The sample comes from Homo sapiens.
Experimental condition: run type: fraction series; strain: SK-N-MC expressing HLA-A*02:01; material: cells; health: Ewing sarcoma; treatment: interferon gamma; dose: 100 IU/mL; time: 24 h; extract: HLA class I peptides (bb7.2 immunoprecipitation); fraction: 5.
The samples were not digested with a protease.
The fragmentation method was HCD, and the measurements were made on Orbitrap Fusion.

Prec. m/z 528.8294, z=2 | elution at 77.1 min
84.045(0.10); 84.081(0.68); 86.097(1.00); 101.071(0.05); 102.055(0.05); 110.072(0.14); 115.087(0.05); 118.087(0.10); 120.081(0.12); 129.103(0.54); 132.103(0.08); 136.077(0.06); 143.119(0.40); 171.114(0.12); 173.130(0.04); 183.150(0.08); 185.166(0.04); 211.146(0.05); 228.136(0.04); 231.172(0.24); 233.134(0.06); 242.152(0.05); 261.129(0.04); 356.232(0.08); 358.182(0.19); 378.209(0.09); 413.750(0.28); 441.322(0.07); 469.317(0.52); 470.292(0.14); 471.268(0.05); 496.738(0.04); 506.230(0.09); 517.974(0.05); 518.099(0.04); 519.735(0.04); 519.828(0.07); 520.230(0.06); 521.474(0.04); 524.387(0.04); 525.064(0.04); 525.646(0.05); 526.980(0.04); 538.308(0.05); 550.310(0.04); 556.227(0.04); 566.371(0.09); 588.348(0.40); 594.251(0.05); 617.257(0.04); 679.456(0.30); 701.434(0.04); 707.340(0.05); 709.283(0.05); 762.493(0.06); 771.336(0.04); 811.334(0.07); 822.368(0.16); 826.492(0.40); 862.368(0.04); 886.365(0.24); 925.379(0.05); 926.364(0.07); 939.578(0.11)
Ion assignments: 118.087 = y1 +V, 231.172 = y2 +L, 378.209 = y3 +M(ox), 588.348 = y5 +PI, 701.434 = y6 +I, 356.232 = b3 +KVQ, 469.317 = b4 +I, 566.371 = b5 +P, 679.456 = b6 +I, 826.492 = b7 +M(ox), 413.750 = b7^2+, 939.578 = b8 +L, 470.292 = b8^2+, 211.146 = b2-17, 762.493 = b7-64, 441.322 = a4, 519.828 = parent-18^2+, 228.136 = internal VQ, 233.134 = internal IM(ox)-28, 242.152 = internal QI, 261.129 = internal IM(ox), 358.182 = internal PIM(ox), 471.268 = internal IPIM(ox), 84.045 = Imm-Q-17, 84.081 = Imm-K-17, 86.097 = Imm-L/I, 101.071 = Imm-Q
Best match: KVQIPIM(ox)LV (very strong)
Modified residues: oxidation on M7
Molecular formula: C49H89N11O12S
Calculated mass: 1055.6413 Da
Precursor mass error: +2.8 ppm
Backbone bonds with an ion: 6 of 8
Protein match: GTP-binding protein Rheb (RHEB, Q15382)
Location: 109-117
Taxon: Homo sapiens
Observed mass: 1055.644 Da
Residues the ladder does not order: K1-Q3